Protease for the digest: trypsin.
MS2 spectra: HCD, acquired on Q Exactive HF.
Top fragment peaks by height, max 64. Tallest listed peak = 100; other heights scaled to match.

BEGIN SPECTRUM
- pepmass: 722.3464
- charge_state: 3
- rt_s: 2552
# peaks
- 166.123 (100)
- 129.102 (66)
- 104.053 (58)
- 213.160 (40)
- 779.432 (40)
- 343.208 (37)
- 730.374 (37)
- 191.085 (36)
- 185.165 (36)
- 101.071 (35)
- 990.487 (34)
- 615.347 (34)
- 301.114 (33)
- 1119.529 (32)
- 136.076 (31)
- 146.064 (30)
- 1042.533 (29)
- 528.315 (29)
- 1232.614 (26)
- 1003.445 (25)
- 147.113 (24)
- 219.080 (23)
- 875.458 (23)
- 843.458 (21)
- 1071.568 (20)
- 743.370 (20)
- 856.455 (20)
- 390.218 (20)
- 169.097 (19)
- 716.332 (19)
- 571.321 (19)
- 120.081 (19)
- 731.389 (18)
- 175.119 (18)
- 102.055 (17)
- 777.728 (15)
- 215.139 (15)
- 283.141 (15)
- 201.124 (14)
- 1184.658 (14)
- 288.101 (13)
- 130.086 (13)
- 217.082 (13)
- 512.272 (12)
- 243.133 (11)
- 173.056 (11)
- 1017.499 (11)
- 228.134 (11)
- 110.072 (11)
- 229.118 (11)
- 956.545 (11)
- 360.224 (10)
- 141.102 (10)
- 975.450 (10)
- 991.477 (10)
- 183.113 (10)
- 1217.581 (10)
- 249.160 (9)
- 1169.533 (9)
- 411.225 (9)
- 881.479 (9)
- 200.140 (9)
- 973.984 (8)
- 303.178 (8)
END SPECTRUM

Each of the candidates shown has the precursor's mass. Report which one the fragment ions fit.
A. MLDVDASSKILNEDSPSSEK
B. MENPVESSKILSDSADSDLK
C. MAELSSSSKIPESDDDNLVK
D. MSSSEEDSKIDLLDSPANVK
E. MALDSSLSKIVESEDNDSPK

D
Count of matched b and y ions: 2 for A, 2 for B, 3 for C, 12 for D and 2 for E.

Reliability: 99%
Peaks accounted for: 147.113 = y1+ +K | 360.224 = y3+ +NV | 528.315 = y5+ +PA | 615.347 = y6+ +S | 730.374 = y7+ +D | 843.458 = y8+ +L | 956.545 = y9+ +L | 1071.568 = y10+ +D | 1184.658 = y11+ +I | 973.984 = y18++ | 1017.499 = y19++ +S | 219.080 = b2+ +MS | 129.102 = y1-H2O+ | 130.086 = y1-NH3+ | 288.101 = b3-H2O+ | 191.085 = a2+ | 283.141 = int. PAN | 102.055 = E immonium | 104.053 = M immonium